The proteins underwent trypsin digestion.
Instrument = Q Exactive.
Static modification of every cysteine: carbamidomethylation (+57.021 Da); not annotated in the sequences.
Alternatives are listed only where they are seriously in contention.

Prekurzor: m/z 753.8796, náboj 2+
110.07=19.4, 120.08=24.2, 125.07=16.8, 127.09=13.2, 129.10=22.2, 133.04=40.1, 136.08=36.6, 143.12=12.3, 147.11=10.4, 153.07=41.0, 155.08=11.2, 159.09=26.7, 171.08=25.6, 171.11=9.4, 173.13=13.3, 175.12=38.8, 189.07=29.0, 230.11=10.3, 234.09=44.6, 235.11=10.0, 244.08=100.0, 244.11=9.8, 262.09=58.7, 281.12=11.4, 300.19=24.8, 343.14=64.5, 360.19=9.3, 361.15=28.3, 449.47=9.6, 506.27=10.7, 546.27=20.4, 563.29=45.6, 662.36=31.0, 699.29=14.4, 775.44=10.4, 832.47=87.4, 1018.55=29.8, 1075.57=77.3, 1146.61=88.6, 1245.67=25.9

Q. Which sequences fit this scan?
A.
- CTVAGWGLVGPYAR	near certain, 99%

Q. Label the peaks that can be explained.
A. internal GP-CO (127.09), a1+ (133.04), imm(Y) (136.08), internal VA-CO (143.12), internal GP (155.08), imm(W) (159.09), internal VA (171.11), y1+ (175.12), a2+ (234.09), internal YA (235.11), b2-H2O+ (244.08), internal GW (244.11), b2+ (262.09), b3-H2O+ (343.14), b3+ (361.15), y4+ (506.27), y5-NH3+ (546.27), y5+ (563.29), y6+ (662.36), y7+ (775.44), y8+ (832.47), y9+ (1018.55), y10+ (1075.57), y11+ (1146.61), y12+ (1245.67)

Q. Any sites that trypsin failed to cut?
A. There are none.

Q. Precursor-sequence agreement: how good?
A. By calculation the m/z is 753.8797, which means an error of -0.2 ppm.

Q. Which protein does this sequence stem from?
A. Cathepsin G (CTSG, A0A5F5PKL6), residues 142 to 155.

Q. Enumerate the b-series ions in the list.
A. b2 and b3.